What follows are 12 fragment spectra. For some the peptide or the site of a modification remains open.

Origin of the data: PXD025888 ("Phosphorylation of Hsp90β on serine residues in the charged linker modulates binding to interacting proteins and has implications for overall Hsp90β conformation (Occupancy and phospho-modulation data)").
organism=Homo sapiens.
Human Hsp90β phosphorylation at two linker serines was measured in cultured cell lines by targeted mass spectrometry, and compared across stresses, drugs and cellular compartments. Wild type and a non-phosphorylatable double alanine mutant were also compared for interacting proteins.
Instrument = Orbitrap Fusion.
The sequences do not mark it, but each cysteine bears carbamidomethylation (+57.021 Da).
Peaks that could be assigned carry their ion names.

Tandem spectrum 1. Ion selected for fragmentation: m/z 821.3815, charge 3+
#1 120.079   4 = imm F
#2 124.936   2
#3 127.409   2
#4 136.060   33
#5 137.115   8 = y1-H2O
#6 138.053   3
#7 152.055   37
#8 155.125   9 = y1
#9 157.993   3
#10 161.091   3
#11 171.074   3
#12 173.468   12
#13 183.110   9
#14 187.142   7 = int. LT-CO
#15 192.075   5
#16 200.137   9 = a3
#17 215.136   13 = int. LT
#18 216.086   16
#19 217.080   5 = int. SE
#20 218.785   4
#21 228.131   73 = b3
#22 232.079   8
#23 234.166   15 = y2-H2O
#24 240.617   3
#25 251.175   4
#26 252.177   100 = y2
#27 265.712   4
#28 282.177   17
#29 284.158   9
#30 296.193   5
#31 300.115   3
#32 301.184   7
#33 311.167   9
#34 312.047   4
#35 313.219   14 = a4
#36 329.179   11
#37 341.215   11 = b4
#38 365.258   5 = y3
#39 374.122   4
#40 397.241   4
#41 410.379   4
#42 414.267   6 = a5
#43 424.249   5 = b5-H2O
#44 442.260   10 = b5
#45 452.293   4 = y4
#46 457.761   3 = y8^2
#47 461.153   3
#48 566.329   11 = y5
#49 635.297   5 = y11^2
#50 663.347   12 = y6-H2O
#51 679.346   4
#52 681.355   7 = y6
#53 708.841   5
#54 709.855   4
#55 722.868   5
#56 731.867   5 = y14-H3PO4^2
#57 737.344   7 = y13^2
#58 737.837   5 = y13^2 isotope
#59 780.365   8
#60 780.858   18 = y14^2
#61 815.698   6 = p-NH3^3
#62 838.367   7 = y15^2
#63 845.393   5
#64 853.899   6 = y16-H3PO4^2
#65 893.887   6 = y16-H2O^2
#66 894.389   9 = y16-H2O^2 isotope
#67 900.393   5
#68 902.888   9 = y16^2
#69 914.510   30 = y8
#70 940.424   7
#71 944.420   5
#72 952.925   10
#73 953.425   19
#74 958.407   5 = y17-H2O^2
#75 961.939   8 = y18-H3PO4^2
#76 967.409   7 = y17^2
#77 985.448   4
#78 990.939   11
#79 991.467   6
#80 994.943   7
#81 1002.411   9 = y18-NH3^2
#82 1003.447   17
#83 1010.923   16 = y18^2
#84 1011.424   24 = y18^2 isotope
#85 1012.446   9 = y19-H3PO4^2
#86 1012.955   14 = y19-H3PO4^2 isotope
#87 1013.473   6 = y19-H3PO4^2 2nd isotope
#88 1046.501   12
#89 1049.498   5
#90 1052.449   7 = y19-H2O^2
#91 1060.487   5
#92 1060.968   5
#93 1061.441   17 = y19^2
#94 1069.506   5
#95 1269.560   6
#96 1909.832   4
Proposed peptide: GGLLTSEEDSGFSTS(ph)PK(+8)DNSLPK(+8)
How sure: more likely than not
Close rivals: GGLLTSEEDSGFS(ph)TSPK(+8)DNSLPK(+8), less likely; GGLLTSEEDSGFST(ph)SPK(+8)DNSLPK(+8), less likely
Positional isomers that this scan does not fully resolve.
Observed mass: 2461.123 Da

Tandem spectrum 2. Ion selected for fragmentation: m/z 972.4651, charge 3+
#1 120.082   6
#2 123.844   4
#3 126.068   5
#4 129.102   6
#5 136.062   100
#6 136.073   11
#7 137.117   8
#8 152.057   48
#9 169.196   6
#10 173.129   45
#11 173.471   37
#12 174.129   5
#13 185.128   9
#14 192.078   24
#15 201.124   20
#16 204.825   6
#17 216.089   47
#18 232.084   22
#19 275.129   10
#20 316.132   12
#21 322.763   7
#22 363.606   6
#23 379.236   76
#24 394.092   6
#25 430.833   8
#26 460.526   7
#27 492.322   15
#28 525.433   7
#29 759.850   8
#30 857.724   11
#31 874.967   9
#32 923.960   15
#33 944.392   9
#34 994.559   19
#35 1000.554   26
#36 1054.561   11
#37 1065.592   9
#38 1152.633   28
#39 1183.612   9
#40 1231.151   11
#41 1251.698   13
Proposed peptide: unassigned
Observed mass: 2914.373 Da

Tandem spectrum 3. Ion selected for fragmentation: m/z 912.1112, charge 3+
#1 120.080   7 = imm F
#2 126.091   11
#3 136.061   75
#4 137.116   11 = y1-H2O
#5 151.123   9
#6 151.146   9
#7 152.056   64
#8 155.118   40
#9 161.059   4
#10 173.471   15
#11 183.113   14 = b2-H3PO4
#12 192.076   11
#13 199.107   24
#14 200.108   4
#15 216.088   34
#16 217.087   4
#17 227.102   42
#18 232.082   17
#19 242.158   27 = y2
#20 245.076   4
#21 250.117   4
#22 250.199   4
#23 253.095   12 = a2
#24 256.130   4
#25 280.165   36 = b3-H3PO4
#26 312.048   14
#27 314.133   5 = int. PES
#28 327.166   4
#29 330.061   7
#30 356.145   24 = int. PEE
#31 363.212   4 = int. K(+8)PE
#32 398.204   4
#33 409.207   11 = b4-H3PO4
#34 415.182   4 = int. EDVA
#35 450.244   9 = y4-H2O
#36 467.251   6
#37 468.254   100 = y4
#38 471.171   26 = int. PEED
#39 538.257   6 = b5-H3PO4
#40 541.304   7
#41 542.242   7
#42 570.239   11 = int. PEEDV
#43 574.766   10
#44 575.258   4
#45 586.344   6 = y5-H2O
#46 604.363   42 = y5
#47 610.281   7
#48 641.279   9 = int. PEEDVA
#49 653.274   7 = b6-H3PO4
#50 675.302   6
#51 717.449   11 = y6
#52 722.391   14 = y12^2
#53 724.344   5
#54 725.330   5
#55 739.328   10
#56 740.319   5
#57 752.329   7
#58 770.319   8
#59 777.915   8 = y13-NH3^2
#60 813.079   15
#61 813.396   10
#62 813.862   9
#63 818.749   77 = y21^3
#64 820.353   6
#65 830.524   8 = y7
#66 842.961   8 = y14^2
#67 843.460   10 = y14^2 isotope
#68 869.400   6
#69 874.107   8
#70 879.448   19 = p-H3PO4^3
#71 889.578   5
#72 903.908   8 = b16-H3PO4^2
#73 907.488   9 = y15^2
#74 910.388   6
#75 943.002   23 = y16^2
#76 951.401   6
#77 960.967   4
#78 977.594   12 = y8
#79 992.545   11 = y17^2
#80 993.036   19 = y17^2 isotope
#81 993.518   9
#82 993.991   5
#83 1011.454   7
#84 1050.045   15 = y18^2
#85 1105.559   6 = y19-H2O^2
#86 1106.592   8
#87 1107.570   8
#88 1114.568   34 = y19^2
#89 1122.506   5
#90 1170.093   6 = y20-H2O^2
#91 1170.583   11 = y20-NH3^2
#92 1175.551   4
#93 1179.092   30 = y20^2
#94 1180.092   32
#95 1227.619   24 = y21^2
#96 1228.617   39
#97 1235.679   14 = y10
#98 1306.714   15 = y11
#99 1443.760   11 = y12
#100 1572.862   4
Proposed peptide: S(ph)LPEEDVAEIQHAEEFLIK(+8)PESK(+8)
How sure: almost certain
Mass error: -0.1 ppm
Observed mass: 2733.312 Da

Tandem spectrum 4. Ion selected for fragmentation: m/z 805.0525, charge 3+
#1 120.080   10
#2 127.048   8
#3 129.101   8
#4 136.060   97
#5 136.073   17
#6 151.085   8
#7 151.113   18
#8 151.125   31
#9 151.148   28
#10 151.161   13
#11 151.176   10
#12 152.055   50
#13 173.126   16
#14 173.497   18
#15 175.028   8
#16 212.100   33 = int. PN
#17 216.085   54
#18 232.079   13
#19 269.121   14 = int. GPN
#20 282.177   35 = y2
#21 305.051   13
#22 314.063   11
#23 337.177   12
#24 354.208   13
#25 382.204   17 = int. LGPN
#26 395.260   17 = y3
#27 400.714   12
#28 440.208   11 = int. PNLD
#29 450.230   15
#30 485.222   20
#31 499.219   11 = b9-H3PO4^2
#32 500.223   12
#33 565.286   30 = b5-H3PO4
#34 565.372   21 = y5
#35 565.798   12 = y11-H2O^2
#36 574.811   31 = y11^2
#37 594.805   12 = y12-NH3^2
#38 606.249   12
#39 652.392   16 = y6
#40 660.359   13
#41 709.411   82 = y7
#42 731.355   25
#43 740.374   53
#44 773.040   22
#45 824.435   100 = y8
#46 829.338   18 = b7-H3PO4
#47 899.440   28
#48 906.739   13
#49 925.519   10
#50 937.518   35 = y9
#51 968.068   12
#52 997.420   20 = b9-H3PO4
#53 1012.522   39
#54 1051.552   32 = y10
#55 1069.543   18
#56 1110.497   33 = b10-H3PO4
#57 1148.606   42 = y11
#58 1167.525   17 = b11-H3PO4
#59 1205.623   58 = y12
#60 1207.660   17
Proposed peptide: S(ph)ISR(+10)EPS(ph)PALGPNLDGSGLLPR(+10)
How sure: more likely than not
Close rivals: SIS(ph)R(+10)EPS(ph)PALGPNLDGSGLLPR(+10), less likely
Positional isomers that this scan does not fully resolve.
Observed mass: 2412.136 Da

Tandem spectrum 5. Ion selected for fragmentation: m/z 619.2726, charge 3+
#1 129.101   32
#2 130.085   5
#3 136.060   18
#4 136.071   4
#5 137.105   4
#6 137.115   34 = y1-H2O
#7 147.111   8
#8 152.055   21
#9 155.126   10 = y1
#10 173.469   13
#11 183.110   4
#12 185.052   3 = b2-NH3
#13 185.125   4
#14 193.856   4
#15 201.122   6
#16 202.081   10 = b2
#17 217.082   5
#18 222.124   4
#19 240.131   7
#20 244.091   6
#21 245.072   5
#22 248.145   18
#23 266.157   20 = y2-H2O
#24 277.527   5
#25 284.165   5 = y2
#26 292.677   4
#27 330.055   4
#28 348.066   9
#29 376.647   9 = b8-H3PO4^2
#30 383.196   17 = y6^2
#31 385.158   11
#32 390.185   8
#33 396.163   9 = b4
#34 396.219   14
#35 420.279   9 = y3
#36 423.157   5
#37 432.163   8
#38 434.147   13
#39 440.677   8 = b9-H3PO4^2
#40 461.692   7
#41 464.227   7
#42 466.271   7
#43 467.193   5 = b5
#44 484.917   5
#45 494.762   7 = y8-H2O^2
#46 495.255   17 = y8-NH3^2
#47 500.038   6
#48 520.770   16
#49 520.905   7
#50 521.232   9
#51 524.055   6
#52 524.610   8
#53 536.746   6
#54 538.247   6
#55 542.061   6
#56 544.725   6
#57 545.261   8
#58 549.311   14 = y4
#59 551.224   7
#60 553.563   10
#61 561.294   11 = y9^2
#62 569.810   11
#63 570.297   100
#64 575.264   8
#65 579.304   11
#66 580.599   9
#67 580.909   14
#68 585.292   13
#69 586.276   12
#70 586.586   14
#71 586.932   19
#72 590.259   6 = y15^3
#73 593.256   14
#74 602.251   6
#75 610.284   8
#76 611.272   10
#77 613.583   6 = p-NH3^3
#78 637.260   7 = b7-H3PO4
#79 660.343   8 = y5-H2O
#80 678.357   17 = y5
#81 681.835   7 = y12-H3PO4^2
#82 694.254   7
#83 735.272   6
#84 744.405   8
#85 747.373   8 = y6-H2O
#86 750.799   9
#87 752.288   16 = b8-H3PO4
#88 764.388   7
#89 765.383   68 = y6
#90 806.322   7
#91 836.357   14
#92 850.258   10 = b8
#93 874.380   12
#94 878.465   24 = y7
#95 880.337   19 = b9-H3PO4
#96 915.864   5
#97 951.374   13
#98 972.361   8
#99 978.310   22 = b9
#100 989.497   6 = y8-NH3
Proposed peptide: SNGHAS(ph)TDQLSEEK(+8)EK(+8)
How sure: more likely than not
Close rivals: SNGHAST(ph)DQLSEEK(+8)EK(+8), less likely
Positional isomers that this scan does not fully resolve.
Observed mass: 1854.796 Da

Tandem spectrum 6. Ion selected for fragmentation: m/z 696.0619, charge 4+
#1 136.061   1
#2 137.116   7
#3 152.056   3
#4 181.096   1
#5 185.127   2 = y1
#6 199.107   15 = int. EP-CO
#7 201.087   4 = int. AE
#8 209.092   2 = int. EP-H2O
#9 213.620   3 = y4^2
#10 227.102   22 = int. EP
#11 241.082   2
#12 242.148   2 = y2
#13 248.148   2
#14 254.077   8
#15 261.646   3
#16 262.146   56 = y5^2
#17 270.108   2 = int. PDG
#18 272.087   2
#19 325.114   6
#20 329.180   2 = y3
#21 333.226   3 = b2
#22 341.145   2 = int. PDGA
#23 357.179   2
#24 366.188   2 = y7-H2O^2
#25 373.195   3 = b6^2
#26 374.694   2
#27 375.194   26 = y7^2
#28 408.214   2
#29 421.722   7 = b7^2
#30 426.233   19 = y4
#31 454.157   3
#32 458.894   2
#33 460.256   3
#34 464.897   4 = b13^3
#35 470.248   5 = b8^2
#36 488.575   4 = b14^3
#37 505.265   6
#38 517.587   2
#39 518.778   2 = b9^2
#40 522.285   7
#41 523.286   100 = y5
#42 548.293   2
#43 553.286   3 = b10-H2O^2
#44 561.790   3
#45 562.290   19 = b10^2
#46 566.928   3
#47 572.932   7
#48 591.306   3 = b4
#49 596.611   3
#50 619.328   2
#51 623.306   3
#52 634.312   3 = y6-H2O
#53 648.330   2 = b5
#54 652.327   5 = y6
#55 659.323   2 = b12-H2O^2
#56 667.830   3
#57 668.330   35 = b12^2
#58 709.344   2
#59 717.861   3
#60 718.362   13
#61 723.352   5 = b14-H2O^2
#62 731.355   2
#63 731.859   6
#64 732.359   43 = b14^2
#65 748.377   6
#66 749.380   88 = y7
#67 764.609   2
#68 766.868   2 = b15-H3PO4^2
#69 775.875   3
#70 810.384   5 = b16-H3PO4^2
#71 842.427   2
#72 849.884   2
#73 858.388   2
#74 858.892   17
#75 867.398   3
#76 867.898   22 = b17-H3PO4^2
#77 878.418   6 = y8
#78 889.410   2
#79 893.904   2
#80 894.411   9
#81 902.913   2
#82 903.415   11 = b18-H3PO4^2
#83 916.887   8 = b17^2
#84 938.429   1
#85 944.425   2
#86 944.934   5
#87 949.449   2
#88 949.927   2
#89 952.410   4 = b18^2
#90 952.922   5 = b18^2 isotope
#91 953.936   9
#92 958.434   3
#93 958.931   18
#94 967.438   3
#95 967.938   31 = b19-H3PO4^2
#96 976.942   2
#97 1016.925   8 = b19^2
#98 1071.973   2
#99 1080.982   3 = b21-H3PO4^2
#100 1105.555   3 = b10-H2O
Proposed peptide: R(+10)R(+10)EEGPPPPSPDGAS(ph)SDAEPEPPSGR(+10)
How sure: about even
Close rivals: R(+10)R(+10)EEGPPPPSPDGASS(ph)DAEPEPPSGR(+10), less likely; R(+10)R(+10)EEGPPPPS(ph)PDGASSDAEPEPPSGR(+10), less likely
Positional isomers that this scan does not fully resolve.
Observed mass: 2780.218 Da

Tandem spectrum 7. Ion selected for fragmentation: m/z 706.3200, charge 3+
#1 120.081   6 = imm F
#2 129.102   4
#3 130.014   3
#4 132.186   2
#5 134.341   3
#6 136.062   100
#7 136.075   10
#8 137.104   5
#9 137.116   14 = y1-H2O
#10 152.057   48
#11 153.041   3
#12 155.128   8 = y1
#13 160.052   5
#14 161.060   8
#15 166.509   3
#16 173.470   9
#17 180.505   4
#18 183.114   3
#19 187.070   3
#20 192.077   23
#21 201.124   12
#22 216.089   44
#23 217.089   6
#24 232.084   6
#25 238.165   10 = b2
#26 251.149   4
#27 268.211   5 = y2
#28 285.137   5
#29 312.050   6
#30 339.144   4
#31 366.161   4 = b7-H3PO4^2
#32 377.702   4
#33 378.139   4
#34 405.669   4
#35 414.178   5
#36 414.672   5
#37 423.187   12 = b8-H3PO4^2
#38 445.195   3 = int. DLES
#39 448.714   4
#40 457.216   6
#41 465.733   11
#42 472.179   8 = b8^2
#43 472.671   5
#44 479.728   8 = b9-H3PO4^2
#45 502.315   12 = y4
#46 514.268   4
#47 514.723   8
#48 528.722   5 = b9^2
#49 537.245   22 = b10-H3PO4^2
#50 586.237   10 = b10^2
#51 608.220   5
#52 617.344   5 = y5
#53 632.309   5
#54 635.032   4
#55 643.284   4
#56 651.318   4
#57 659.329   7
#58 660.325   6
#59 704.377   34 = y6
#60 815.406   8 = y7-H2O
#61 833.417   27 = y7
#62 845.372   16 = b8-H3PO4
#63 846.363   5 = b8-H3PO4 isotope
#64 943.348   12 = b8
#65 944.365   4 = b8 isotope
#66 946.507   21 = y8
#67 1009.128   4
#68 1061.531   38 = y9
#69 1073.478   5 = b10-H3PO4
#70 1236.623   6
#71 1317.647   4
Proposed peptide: TK(+8)S(ph)HDDGNIDLESDSFLK(+8)
How sure: highly likely
Close rivals: T(ph)K(+8)SHDDGNIDLESDSFLK(+8), less likely
Positional isomers that this scan does not fully resolve.
Mass error: +2.3 ppm
Observed mass: 2115.938 Da

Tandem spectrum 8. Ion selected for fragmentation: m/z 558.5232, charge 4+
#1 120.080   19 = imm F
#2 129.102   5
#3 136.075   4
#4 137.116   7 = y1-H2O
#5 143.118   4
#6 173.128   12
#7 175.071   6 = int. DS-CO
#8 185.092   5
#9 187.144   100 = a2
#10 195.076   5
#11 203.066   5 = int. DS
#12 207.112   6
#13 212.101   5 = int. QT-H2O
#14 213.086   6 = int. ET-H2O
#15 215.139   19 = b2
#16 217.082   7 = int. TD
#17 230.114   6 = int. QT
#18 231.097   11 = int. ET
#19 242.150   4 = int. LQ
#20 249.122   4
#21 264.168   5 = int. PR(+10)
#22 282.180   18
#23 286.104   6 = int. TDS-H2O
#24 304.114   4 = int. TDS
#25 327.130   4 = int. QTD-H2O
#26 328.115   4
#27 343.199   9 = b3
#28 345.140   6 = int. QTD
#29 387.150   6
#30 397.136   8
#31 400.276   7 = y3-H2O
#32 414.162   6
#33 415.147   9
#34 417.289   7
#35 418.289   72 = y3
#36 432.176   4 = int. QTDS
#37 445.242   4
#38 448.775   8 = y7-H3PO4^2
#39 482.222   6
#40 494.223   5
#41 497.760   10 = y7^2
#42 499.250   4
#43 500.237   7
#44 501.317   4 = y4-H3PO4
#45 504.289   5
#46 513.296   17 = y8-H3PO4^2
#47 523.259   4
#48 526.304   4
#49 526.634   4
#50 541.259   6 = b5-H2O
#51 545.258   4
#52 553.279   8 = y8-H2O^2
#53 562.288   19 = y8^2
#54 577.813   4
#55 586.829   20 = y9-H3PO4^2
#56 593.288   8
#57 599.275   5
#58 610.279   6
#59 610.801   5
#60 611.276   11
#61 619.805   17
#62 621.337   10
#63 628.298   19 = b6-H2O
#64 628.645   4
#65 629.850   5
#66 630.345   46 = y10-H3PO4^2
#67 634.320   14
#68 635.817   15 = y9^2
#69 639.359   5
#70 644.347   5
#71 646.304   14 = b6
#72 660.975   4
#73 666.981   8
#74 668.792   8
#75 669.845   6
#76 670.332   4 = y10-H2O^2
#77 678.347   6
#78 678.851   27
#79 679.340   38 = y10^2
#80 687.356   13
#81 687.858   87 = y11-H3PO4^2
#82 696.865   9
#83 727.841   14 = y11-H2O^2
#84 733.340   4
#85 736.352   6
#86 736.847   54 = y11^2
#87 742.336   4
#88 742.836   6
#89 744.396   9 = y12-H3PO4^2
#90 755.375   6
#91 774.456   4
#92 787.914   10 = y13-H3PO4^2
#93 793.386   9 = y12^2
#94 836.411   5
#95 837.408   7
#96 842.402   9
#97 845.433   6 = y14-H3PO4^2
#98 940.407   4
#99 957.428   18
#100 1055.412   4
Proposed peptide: TLQTDSIDSFETQR(+10)T(ph)PR(+10)K(+8)
How sure: highly likely
Close rivals: TLQTDSIDSFET(ph)QR(+10)TPR(+10)K(+8), less likely
Positional isomers that this scan does not fully resolve.
Mass error: +0.5 ppm
Observed mass: 2230.064 Da

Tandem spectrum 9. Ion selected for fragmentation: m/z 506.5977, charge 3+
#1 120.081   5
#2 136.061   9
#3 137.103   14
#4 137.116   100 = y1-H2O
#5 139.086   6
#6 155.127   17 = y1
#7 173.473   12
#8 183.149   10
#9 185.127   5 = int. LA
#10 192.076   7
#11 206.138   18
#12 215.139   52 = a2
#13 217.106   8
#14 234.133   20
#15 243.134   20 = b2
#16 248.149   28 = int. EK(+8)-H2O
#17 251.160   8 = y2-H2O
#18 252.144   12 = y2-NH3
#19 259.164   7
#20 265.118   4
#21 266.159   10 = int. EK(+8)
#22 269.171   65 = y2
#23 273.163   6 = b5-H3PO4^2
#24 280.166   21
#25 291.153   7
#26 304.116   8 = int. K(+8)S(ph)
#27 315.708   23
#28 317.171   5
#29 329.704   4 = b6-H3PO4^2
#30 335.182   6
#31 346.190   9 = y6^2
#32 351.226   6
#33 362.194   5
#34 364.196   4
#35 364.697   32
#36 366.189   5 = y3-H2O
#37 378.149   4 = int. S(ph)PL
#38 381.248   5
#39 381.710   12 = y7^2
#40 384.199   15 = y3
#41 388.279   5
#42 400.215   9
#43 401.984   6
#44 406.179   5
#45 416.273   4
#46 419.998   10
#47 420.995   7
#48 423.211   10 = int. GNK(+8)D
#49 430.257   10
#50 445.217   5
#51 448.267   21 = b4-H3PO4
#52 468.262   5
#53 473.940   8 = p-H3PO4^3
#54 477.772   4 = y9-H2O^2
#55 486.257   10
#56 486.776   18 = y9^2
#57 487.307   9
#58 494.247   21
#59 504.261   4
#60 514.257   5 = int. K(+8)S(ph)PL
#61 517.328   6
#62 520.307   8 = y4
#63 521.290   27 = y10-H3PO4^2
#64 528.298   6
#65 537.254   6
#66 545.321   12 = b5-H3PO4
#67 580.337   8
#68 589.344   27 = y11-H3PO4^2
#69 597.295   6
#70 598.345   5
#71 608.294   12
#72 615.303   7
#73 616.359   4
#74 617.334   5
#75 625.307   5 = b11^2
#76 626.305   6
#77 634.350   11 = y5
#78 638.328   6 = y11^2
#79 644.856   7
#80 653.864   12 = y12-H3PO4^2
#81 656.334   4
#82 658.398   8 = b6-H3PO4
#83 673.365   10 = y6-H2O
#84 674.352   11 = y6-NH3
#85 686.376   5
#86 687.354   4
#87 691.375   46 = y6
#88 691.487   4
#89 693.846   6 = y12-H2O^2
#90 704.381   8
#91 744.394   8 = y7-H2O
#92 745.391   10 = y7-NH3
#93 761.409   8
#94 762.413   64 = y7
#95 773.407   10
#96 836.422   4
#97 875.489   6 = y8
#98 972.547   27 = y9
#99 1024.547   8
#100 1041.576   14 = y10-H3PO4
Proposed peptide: LEK(+8)S(ph)PLAGNK(+8)DNK(+8)
How sure: almost certain
Mass error: +0.0 ppm
Observed mass: 1516.771 Da

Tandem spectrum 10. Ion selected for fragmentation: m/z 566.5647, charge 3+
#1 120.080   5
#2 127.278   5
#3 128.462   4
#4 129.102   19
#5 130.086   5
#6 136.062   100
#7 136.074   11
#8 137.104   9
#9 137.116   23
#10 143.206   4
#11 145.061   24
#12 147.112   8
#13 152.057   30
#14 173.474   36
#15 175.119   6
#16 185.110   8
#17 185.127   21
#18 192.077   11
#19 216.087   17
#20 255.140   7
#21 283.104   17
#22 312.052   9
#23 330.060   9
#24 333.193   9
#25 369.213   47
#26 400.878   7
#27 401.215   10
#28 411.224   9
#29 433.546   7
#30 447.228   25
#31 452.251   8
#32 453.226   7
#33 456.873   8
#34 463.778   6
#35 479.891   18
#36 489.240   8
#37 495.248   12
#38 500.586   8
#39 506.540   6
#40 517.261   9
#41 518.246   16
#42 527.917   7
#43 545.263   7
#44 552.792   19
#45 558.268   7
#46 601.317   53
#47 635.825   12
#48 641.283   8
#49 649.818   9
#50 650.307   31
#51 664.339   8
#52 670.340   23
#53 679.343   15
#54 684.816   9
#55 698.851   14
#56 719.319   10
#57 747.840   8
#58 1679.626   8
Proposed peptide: unassigned
Observed mass: 1696.672 Da

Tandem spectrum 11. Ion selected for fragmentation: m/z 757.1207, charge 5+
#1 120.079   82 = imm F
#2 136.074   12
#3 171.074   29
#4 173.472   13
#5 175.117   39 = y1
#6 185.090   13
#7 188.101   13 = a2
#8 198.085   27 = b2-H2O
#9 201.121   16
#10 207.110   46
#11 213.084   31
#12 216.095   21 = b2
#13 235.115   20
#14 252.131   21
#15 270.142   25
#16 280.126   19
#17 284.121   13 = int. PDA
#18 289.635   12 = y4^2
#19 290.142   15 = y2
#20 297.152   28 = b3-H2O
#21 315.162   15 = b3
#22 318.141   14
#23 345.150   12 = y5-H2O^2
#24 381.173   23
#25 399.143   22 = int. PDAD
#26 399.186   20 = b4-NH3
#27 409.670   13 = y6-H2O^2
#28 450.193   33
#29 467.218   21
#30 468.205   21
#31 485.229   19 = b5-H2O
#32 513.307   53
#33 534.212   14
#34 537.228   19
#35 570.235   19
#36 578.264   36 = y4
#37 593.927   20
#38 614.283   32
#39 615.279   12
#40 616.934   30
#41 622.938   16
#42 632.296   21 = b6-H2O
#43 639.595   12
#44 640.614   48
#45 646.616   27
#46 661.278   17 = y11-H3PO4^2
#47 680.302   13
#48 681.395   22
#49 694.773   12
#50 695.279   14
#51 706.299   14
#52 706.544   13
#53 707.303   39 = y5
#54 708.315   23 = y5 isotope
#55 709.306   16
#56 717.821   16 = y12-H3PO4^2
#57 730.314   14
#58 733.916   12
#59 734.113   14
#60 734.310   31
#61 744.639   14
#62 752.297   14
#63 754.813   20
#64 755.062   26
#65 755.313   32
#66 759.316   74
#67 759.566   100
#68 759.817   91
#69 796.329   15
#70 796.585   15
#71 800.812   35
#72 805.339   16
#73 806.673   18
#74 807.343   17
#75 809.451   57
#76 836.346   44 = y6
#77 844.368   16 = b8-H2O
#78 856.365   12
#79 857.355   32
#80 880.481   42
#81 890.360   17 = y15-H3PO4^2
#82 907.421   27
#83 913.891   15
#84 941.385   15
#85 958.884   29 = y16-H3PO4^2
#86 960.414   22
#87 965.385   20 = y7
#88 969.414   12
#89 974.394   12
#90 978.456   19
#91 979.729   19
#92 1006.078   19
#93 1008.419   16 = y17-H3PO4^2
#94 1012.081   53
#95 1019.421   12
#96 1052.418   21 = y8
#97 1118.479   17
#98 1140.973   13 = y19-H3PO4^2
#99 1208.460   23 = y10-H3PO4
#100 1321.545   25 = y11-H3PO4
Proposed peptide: QSVTSFPDADAFHHQVHDDDLLS(ph)SSEEECKDR
How sure: about even
Close rivals: QSVTSFPDADAFHHQVHDDDLLSS(ph)SEEECKDR, about even; QSVTSFPDADAFHHQVHDDDLLSSS(ph)EEECKDR, less likely
Positional isomers that this scan does not fully resolve.
Observed mass: 3780.567 Da

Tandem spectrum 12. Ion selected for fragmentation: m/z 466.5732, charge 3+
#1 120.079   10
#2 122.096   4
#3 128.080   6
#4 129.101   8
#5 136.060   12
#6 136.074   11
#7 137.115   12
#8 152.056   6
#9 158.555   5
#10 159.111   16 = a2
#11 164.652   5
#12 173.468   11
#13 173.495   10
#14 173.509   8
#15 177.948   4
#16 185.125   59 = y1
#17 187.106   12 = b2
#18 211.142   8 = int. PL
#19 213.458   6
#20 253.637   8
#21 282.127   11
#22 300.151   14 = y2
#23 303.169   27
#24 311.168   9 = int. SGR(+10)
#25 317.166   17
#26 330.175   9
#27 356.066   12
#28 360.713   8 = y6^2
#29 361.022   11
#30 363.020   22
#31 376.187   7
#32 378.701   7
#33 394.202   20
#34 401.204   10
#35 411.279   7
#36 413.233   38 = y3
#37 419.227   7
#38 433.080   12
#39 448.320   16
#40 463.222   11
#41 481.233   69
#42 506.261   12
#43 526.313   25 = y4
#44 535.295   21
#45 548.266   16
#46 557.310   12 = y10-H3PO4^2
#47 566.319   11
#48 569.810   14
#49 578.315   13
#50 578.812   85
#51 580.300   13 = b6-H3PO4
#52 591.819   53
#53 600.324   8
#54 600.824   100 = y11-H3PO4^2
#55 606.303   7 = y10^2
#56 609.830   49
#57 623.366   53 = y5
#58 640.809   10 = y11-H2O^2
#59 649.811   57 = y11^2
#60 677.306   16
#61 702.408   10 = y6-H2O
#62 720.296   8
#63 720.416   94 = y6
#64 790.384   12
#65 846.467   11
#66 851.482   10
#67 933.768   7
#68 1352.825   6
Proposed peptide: VSGR(+10)TS(ph)PPLLDR(+10)
How sure: highly likely
Close rivals: VSGR(+10)T(ph)SPPLLDR(+10), less likely
Positional isomers that this scan does not fully resolve.
Mass error: -0.1 ppm
Observed mass: 1396.698 Da